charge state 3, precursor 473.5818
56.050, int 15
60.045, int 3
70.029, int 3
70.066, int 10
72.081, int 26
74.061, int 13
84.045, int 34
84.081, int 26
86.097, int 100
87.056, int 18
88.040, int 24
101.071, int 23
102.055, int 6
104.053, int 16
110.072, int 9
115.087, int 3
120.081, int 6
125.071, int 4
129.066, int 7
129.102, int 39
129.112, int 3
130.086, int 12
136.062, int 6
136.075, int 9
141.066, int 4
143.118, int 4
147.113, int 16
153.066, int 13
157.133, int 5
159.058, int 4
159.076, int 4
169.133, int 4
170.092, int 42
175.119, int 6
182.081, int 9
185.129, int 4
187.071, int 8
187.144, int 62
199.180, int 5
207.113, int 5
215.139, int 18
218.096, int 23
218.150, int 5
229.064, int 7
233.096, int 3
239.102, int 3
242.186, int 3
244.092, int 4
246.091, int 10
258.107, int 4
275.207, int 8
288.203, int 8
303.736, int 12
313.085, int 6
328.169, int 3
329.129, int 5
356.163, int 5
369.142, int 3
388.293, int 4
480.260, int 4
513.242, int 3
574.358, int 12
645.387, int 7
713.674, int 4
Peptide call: NMTIADQAGEIKK (0.99)
PTMs: none | Monoisotopic mass: 1417.7235 Da | Precursor mass error: +0.0 ppm | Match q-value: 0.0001 | Neutral mass: 1417.724 Da
Fragment matches: 74.061 = y1^2; 84.045 = imm E-H2O; 84.081 = imm K-NH3; 86.097 = imm L/I; 87.056 = a1; 88.040 = imm D; 101.071 = imm Q; 102.055 = imm E; 104.053 = imm M; 129.102 = y1-H2O; 130.086 = y1-NH3; 147.113 = y1; 218.096 = a2; 229.064 = b2-NH3; 246.091 = b2; 258.107 = AGE internal; 275.207 = y2; 329.129 = b3-H2O; 388.293 = y3; 480.260 = y9^2; 513.242 = b5-H2O; 574.358 = y5; 645.387 = y6

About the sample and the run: Organism(s): Fructobacillus tropaeoli. Sample conditions: strain: CRL 2034; material: cell-free extract; medium: MRSf; time: 24 h growth; extract: size-exclusion chromatography selenium peak fraction, trypsin digest. Digestion protease: trypsin. Acquisition: HCD on Q Exactive HF.